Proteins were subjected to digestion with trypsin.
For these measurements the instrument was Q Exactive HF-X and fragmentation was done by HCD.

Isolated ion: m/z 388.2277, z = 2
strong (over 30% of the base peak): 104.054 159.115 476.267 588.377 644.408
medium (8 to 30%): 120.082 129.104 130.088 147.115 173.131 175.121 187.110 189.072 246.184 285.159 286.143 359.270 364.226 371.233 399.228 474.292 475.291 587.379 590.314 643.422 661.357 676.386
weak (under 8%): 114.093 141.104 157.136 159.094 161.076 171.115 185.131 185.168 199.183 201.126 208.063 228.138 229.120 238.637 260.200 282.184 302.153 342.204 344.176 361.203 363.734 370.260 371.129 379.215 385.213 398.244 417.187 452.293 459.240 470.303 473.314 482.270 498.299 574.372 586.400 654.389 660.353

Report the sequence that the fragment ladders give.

With m/z 388.2277 and charge 2+, the precursor has a neutral mass of 774.441 Da.

y ions in order from the C-terminus, measured from water plus a proton (19.018):
y1 147.115: +128.097 = K
y2 246.184: +99.069 = V
y3 359.270: +113.086 = L/I
y4 474.292: +115.022 = a mass that would fit D
y5 587.379: +113.087 = L/I
y6 644.408: +57.029 = G
MH+ - last y ion: 131.04 = M

Reading the b ions from the N-terminus, with a proton (1.007) as the start:
b2 189.072: +188.065 = possibly G + M, or S + T
b3 302.153: +113.081 = L/I
b4 417.187: +115.034 = a mass that would fit D
Going from the last b ion to the whole peptide (MH+ minus water): 340.25 = an unread stretch

Partial sequence: MGL<gap 115.034>LVK. Any L could be I.

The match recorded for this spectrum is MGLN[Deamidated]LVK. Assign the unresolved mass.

N[Deamidated] weighs 115.027, for the gap of 115.034.
Calculated mass 774.431 Da; observed 774.441 Da.

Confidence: 99%
Interpreted peaks: 104.054 immonium M, 644.408 y6+, 147.115 y1+, 587.379 y5+, 474.292 y4+, 399.228 GLN[Deamidated]L internal, 246.184 y2+, 286.143 GLN[Deamidated] internal, 189.072 b2+, 130.088 y1-NH3+, 129.104 y1-H2O+, 359.270 y3+, 161.076 a2+, 379.215 precursor-H2O++, 342.204 LN[Deamidated]L internal, 417.187 b4+, 302.153 b3+